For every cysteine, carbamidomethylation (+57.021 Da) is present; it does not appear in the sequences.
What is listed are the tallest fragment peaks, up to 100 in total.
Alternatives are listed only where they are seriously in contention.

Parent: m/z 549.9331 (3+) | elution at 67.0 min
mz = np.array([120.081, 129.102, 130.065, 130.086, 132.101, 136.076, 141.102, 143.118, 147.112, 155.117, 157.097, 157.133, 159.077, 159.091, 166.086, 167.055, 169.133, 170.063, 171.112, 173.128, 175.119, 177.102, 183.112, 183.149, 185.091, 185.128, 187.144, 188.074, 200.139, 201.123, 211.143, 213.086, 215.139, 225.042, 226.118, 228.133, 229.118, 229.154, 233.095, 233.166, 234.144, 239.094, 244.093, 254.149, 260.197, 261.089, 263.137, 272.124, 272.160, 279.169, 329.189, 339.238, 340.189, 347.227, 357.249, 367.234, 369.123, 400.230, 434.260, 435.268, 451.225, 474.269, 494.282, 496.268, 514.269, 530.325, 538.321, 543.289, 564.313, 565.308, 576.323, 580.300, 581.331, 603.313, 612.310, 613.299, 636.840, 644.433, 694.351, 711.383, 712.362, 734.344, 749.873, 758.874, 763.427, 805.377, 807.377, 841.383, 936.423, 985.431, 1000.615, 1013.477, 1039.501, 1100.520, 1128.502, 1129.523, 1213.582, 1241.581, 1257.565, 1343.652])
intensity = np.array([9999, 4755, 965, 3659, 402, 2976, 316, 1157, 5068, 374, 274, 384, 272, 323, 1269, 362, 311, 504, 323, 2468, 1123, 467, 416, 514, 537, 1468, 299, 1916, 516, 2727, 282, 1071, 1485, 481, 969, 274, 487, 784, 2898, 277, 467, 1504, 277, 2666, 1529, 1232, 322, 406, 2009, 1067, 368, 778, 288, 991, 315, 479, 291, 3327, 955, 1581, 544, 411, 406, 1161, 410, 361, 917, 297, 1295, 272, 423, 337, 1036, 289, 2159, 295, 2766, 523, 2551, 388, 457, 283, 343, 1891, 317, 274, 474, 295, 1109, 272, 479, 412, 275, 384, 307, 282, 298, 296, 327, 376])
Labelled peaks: y1 (147.112); y2 (260.197); y3 (347.227); y4 (434.260); y5 (581.331); y6 (712.362); y9++ (580.300); y10++ (636.840); y11++ (694.351); y12++ (758.874); b2 (261.089); b7 (936.423); y1-H2O (129.102); y1-NH3 (130.086); y12-H2O++ (749.873); a2 (233.095); internal-SL-CO (173.128); internal-SL-H2O (183.112); internal-SL (201.123); internal-DL (229.118); imm F (120.081); imm Y (136.076)
ID: MEDLRQYMFSSLK (0.99)
Chemical formula: C72H114N18O22S2; Theoretical neutral mass: 1646.7796 Da; Error: -1.3 ppm; Explained intensity: 50%; Organism: Homo sapiens; Order taken from the database: R5-Y7

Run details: The sample was prepared from Homo sapiens. Conditions of this sample: clinical group: rheumatoid arthritis; material: CD14+ monocytes; treatment: tocilizumab; time: 4 months; method: LC-MS/MS Q Exactive. Fragmentation was done with HCD.